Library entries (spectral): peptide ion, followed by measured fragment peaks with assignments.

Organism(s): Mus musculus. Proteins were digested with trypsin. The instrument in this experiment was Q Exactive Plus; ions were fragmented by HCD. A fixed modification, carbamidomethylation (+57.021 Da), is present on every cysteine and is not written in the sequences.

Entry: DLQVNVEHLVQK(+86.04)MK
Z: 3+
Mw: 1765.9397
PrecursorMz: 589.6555
peakList:
  110.072: 90  # imm H
  129.103: 67  # y1-H2O+
  130.086: 39  # y1-NH3+
  141.103: 51
  147.113: 87  # y1+
  156.102: 36
  170.118: 114
  173.475: 49
  182.129: 28
  183.113: 168
  186.124: 83  # VN-CO internal
  187.144: 38
  200.140: 92  # QV-CO internal
  201.124: 999  # a2+
  211.109: 44  # b2-H2O+
  214.119: 148  # VN internal
  228.134: 56  # QV internal
  229.119: 166  # b2+
  246.146: 35
  249.099: 32  # EH-H2O internal
  251.151: 39  # HL internal
  267.109: 48  # EH internal
  278.154: 79  # y2+
  325.151: 80
  342.179: 28  # QVN internal
  357.179: 52  # b3+
  380.196: 33  # EHL internal
  396.227: 31
  424.223: 28
  442.265: 28  # VQK(+86.04) internal
  479.269: 32
  480.226: 32  # NVEH internal
  485.282: 122  # y7++
  492.288: 116  # y3+
  507.617: 31
  507.952: 32
  540.799: 33  # y8-H2O++
  552.285: 30  # b5-H2O+
  579.296: 29
  599.339: 44  # y9++
  602.333: 40  # y4-H2O+
  603.321: 57  # y4-NH3+
  620.347: 104  # y4+
  647.853: 36  # y10-NH3++
  656.359: 113  # y10++
  690.327: 64
  692.387: 61
  705.896: 101  # y11++
  719.415: 186  # y5+
  760.926: 45  # y12-H2O++
  761.412: 150  # y12-NH3++
  803.409: 47
  820.438: 37
  821.444: 41
  832.501: 142  # y6+
  902.480: 41
  919.497: 48
  969.558: 161  # y7+
  1030.541: 29  # b9-H2O+
  1080.604: 29
  1098.608: 104  # y8+
  1099.593: 58
  1197.683: 32  # y9+
  1311.712: 41  # y10+
Certainty: 90%

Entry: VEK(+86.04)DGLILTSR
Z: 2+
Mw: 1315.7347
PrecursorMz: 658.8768
peakList:
  101.071: 79
  102.055: 66  # imm E
  104.053: 82
  110.072: 211
  120.081: 130
  129.103: 162
  136.076: 344
  147.113: 103
  152.107: 231
  159.092: 79
  170.118: 747
  172.116: 163
  173.485: 102
  175.119: 202  # y1+
  185.092: 83
  185.166: 196
  187.145: 377
  195.089: 65
  201.124: 407  # a2+
  204.134: 84
  213.161: 229
  217.137: 999
  223.154: 79
  229.119: 162  # b2+
  245.132: 806
  251.152: 129
  262.151: 161  # y2+
  286.139: 78  # DGL internal
  308.169: 113
  312.156: 85
  317.221: 102
  326.171: 117
  330.168: 107
  332.146: 85
  344.202: 449
  363.201: 183  # y3+
  387.190: 66  # K(+86.04)DG internal
  417.241: 82
  441.198: 82
  443.253: 102  # b3+
  445.235: 97
  454.279: 307
  457.282: 111
  476.285: 430  # y4+
  498.221: 69
  544.302: 79
  558.317: 112
  589.369: 385  # y5+
  591.337: 78
  648.358: 192
  702.455: 115  # y6+
  756.454: 91
  759.475: 808  # y7+
  761.442: 295
  770.472: 86
  842.501: 75
  860.525: 314
  861.506: 121
  874.503: 961  # y8+
  973.597: 198
  1072.687: 186
  1073.662: 108
  1088.634: 554  # y9+
  1217.682: 84  # y10+
Certainty: 90%

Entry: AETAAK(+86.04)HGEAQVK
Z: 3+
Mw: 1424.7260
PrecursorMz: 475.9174
peakList:
  102.055: 177  # imm E
  110.061: 31
  110.072: 159  # imm H
  129.103: 198  # y1-H2O+
  130.087: 171  # y1-NH3+
  145.098: 197
  147.113: 274  # y1+
  152.108: 51
  155.082: 272
  170.118: 371
  173.093: 999  # a2+
  185.093: 29
  187.072: 29  # GE internal
  187.145: 139
  200.104: 56  # AQ internal
  201.088: 390  # b2+
  213.088: 42
  238.119: 37
  244.130: 27  # TAA internal
  246.182: 160  # y2+
  258.110: 38  # GEA internal
  266.115: 41
  284.125: 62  # b3-H2O+
  286.177: 39  # AK(+86.04) internal
  302.136: 41  # b3+
  324.131: 49  # HGE internal
  352.199: 49  # K(+86.04)H internal
  357.215: 82  # y3-NH3+
  374.243: 31  # y3+
  384.705: 207  # y7++
  386.168: 44  # GEAQ internal
  395.169: 59  # HGEA internal
  412.194: 31
  423.238: 33  # AK(+86.04)H internal
  445.279: 110  # y4+
  458.263: 29  # TAAK(+86.04) internal
  491.771: 120  # y8++
  518.285: 33  # y9-H2O++
  523.227: 129
  527.290: 135  # y9++
  562.809: 119  # y10++
  567.327: 38
  574.323: 49  # y5+
  594.304: 40
  595.319: 50
  609.303: 53
  613.334: 109  # y11++
  614.325: 28
  622.297: 102
  631.344: 371  # y6+
  652.340: 28
  659.845: 28
  680.340: 56
  737.364: 45
  750.392: 27  # y7-H2O+
  751.380: 50  # y7-NH3+
  768.404: 421  # y7+
  781.388: 49
  808.402: 58
  852.426: 60  # b8+
  879.440: 43
  980.485: 82
  982.530: 55  # y8+
  1053.572: 47  # y9+
Certainty: 90%

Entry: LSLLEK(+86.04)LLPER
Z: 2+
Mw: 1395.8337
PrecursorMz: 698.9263
peakList:
  120.081: 53
  133.087: 48
  136.076: 80
  152.107: 40
  170.118: 204
  173.129: 158  # a2+
  173.480: 60
  175.120: 331  # y1+
  181.097: 30
  183.113: 62  # b2-H2O+
  187.145: 118
  199.181: 138  # LL-CO internal
  201.124: 281  # b2+
  215.140: 39  # LE-CO internal
  227.103: 34  # PE internal
  227.176: 75  # LL internal
  243.134: 91  # LE internal
  244.131: 26
  269.188: 30
  287.136: 28  # y2-NH3+
  292.130: 35
  296.197: 462  # b3-H2O+
  300.229: 41  # K(+86.04)L-CO internal
  304.163: 32  # y2+
  314.208: 154  # b3+
  326.172: 102  # EK(+86.04)-H2O internal
  328.225: 52  # K(+86.04)L internal
  341.184: 27
  344.183: 81  # EK(+86.04) internal
  356.219: 45  # LLE internal
  383.204: 41  # y3-H2O+
  384.188: 220  # y3-NH3+
  399.299: 33  # a4+
  401.215: 963  # y3+
  415.257: 31
  421.259: 37  # y6++
  425.243: 53
  427.294: 30  # b4+
  439.256: 123  # LEK(+86.04)-H2O internal
  441.310: 54  # K(+86.04)LL internal
  443.252: 54  # SLLE internal
  457.267: 163  # LEK(+86.04) internal
  497.278: 39  # y4-NH3+
  514.300: 511  # y4+
  524.316: 30
  552.340: 30
  556.338: 31  # b5+
  570.353: 86  # LLEK(+86.04) internal
  627.384: 533  # y5+
  639.371: 65
  657.387: 51
  683.434: 33
  752.461: 30  # b6-H2O+
  770.470: 50  # b6+
  841.518: 613  # y6+
  878.520: 36
  952.550: 116  # y7-H2O+
  970.560: 999  # y7+
  991.609: 32
  1083.644: 578  # y8+
  1104.696: 49
  1196.725: 182  # y9+
  1265.746: 27  # y10-H2O+
  1283.761: 204  # y10+
Certainty: 90%

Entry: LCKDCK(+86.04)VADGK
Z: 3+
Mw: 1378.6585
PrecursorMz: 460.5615
peakList:
  110.071: 70
  120.081: 48
  129.103: 999  # y1-H2O+
  130.087: 205  # y1-NH3+
  131.118: 168
  133.044: 162  # imm C(cam)
  136.077: 100
  141.103: 44
  147.113: 321  # y1+
  152.107: 260
  156.102: 45
  157.134: 100
  170.118: 496
  173.128: 50
  175.119: 76
  186.124: 175  # y2-H2O+
  187.109: 86  # y2-NH3+
  187.144: 239
  200.140: 125
  201.124: 43
  204.135: 993  # y2+
  258.146: 62
  271.124: 67
  272.103: 107
  274.124: 76  # b2+
  276.157: 68
  283.141: 46
  286.213: 60  # K(+86.04)V-CO internal
  289.134: 127  # CK internal
  301.150: 72  # y3-H2O+
  314.210: 52  # K(+86.04)V internal
  319.162: 312  # y3+
  355.200: 49
  372.186: 84  # y4-H2O+
  375.172: 70  # CK(+86.04) internal
  390.199: 440  # y4+
  399.188: 59
  404.161: 126  # CKD internal
  421.188: 82
  472.190: 44
  474.242: 49  # CK(+86.04)V internal
  479.249: 96
  489.268: 290  # y5+
  490.200: 161  # DCK(+86.04) internal
  517.246: 61  # b4+
  545.282: 59
  553.786: 79  # y9++
  581.218: 101
  589.268: 71  # DCK(+86.04)V internal
  625.293: 50
  633.796: 116  # y10++
  645.367: 92
  693.385: 100
  694.297: 115
  695.312: 44
  703.401: 63  # y6+
  717.371: 43
  778.332: 71
  808.436: 115
  816.451: 47
  863.429: 99  # y7+
  903.431: 44
  960.461: 44
  978.460: 239  # y8+
Certainty: 90%

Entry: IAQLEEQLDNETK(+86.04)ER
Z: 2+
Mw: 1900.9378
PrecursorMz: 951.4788
peakList:
  101.071: 387  # imm Q
  129.066: 49
  147.113: 47
  157.133: 107  # a2+
  170.118: 57
  173.474: 79
  175.120: 250  # y1+
  185.129: 174  # b2+
  187.145: 50
  197.128: 79
  200.103: 271  # AQ internal
  202.155: 41
  214.155: 129  # QL-CO internal
  215.139: 49  # LE-CO internal
  225.123: 94  # LE-H2O internal
  241.083: 57  # EE-H2O internal
  242.151: 74  # QL internal
  243.133: 138  # LE internal
  258.108: 85  # EQ internal
  259.093: 59  # EE internal
  268.166: 48
  304.162: 51  # y2+
  313.188: 724  # b3+
  341.186: 44
  353.180: 50  # QLE-H2O internal
  354.166: 75  # LEE-H2O internal
  369.145: 40
  371.193: 93  # QLE internal
  372.178: 73  # LEE internal
  381.251: 41
  426.273: 62  # b4+
  442.231: 77  # AQLE internal
  482.226: 44
  483.210: 54
  500.237: 70  # QLEE internal
  501.262: 41  # y3-NH3+
  518.291: 90  # y3+
  555.318: 52  # b5+
  619.342: 179  # y4+
  748.386: 174  # y5+
  812.411: 54  # b7+
  845.406: 74  # y6-NH3+
  850.406: 48  # y13-H2O++
  862.431: 949  # y6+
  886.924: 41
  921.418: 41
  931.452: 59
  959.453: 61  # y7-H2O+
  960.435: 128  # y7-NH3+
  977.456: 999  # y7+
  1010.097: 44
  1073.522: 47  # y8-NH3+
  1090.543: 560  # y8+
  1183.578: 40
  1201.585: 158  # y9-NH3+
  1218.589: 198  # y9+
  1312.600: 53
  1329.643: 74  # y10-H2O+
  1347.642: 351  # y10+
  1458.678: 77  # y11-H2O+
  1459.671: 92  # y11-NH3+
  1476.696: 382  # y11+
  1477.678: 204
  1589.771: 126  # y12+
Certainty: 90%